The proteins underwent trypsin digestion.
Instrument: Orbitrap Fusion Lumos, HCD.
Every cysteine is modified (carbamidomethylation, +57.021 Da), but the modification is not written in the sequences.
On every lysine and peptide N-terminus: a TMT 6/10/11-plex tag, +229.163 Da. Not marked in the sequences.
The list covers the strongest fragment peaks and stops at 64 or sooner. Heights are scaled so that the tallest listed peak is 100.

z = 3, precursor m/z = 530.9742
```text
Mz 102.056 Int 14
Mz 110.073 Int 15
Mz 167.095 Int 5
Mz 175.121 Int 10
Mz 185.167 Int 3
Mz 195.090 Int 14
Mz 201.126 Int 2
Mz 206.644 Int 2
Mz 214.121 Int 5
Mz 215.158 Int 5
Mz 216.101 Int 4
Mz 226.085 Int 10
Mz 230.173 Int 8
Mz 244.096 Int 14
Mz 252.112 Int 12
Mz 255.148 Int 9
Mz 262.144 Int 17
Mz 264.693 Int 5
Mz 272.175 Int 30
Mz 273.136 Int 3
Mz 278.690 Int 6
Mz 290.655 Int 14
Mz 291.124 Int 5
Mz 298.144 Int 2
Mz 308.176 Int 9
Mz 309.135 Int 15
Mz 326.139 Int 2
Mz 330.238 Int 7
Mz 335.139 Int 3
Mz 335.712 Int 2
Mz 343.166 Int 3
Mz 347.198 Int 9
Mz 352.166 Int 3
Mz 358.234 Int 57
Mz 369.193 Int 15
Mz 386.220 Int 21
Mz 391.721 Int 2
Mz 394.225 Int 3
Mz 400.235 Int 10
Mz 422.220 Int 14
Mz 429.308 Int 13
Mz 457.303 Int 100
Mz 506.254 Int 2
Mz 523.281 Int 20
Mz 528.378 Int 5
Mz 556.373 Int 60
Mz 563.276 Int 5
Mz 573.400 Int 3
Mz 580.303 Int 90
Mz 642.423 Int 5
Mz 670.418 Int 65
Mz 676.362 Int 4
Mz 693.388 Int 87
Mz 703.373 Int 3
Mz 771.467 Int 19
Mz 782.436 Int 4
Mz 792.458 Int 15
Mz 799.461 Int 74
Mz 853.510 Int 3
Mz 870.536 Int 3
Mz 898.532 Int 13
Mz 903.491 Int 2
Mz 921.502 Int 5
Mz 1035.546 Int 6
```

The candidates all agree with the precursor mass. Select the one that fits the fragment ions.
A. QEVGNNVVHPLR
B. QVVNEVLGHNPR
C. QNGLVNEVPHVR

B; QVVNEVLGHNPR. For the b and y ions, the match counts are 2 for A, 18 for B and 2 for C.

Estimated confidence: confident
Fragment annotation:
- b2, 457.303
- y5, 580.303
- y6, 693.388
- b5, 799.461
- b4, 670.418
- b3, 556.373
- b1, 358.234
- y2, 272.175
- y3, 386.220
- y4, 523.281
- a5, 771.467
- y4++, 262.144
- GHN internal, 309.135
- y7, 792.458
- y3-NH3, 369.193
- Imm-H, 110.073
- Imm-E, 102.056
- GH internal, 195.090
- y5++, 290.655
- NE internal, 244.096
- LGHN internal, 422.220
- b6, 898.532
- a2, 429.308
- HN internal, 252.112
- y1, 175.121
- NE-H2O internal, 226.085
- LGH internal, 308.176
- y6++, 347.198
- y2-NH3, 255.148
- intact tag, 230.173
- a1, 330.238
- y9, 1035.546
- VN internal, 214.121
- y8, 921.502
- GH-CO internal, 167.095
- y5-NH3, 563.276
- a4, 642.423
- a3, 528.378
- NE-CO internal, 216.101
- b5-NH3, 782.436
- y6-NH3, 676.362
- VNE internal, 343.166
- a6, 870.536
- y4-NH3, 506.254
- y8-H2O, 903.491